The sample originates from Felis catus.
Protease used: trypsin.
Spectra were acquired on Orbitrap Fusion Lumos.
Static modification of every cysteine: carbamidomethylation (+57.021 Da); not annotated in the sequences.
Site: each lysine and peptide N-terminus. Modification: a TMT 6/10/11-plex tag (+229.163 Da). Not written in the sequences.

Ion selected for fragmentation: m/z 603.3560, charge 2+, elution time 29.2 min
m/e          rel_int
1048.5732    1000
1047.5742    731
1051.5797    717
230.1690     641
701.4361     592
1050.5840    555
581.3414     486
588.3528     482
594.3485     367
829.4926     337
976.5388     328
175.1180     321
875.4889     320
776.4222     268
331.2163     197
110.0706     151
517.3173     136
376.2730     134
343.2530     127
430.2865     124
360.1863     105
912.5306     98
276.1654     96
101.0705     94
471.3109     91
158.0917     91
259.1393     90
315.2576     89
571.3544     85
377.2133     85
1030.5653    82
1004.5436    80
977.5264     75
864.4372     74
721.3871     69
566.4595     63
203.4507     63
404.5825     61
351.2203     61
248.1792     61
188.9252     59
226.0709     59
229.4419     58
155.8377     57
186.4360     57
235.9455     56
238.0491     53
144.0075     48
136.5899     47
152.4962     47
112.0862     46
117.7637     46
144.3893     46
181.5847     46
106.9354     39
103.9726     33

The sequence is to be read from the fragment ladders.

Precursor neutral mass is 1204.697 Da (m/z 603.3560, charge state 2+).

y series, read from the C-terminus, starting from water plus a proton (19.018):
y1 175.1180: +156.1002 = R
y2 276.1654: +101.0474 = T
y3 377.2133: +101.0479 = T
y? 776.4222: +399.2089 = a stretch that the mass alone does not identify
y? 875.4889: +99.0667 = V
Delta (MH+ - last y): 330.22 = T with the terminal +229.16

Stepping through the b ions from the N-terminus, beginning from a proton (1.007):
b1 331.2163: +330.2090 = T with the terminal +229.16
b2 430.2865: +99.0702 = V
b3 517.3173: +87.0308 = S
b4 588.3528: +71.0355 = A
b5 701.4361: +113.0833 = L/I
b6 829.4926: +128.0565 = Q
From the last b ion to the whole peptide (MH+, less water): 358.20 = a stretch that the mass alone does not identify

The matched sequence, TVSALQTTR, has a theoretical mass of 1204.698 Da. Note that the steps do not separate L from I.

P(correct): 99%
Ions assigned:
imm Q: 101.0705
imm R-NH3: 112.0862
y1-NH3: 158.0917
y1: 175.1180
tag ion: 230.1690
y2-NH3: 259.1393
y2: 276.1654
b1: 331.2163
y3-NH3: 360.1863
y3: 377.2133
b2: 430.2865
b3: 517.3173
b4: 588.3528
precursor-H2O(2+): 594.3485
b5: 701.4361
y7: 776.4222
b6: 829.4926
y8: 875.4889
b7-H2O: 912.5306